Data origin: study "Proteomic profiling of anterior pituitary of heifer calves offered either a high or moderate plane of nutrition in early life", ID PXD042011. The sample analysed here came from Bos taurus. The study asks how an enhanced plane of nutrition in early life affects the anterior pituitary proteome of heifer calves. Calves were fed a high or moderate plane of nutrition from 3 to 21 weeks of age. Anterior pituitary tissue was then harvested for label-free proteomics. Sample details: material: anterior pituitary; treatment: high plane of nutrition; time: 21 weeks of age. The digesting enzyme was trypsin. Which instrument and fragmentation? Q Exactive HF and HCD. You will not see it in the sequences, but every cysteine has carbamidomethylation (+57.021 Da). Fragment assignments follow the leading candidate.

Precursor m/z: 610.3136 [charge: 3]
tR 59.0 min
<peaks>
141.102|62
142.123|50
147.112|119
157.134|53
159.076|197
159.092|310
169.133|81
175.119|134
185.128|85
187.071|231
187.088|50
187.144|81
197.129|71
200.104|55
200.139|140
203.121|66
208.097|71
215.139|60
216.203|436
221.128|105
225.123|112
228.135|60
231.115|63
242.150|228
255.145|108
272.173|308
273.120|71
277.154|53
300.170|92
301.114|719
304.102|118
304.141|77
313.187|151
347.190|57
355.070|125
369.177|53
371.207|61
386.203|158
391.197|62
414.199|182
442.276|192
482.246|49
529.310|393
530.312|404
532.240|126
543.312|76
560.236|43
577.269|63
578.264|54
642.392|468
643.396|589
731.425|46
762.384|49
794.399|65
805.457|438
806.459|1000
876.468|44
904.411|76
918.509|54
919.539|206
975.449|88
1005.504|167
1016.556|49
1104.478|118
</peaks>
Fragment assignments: y1 = 147.112, y3 = 347.190, y7 = 904.411, y8 = 975.449, y9 = 1104.478, y13^2 = 794.399, b2 = 242.150, b3 = 313.187, b2-NH3 = 225.123, immonium W = 159.092
Best match: LQALWLEAHYQEAEK
Confidence: 90%
Modifications: none; Calculated monoisotopic mass: 1827.9155 Da; Share of listed intensity explained: 13%; Cleavages seen: 7 of 14; Protein match: SIX homeobox 6 (SIX6, A0A3S5ZPG6); Location: 87-101; Organism: Bos taurus; Measured neutral mass: 1827.919 Da; Order taken from the database: L1-Q2, L4-L6, H9-E12, A13-E14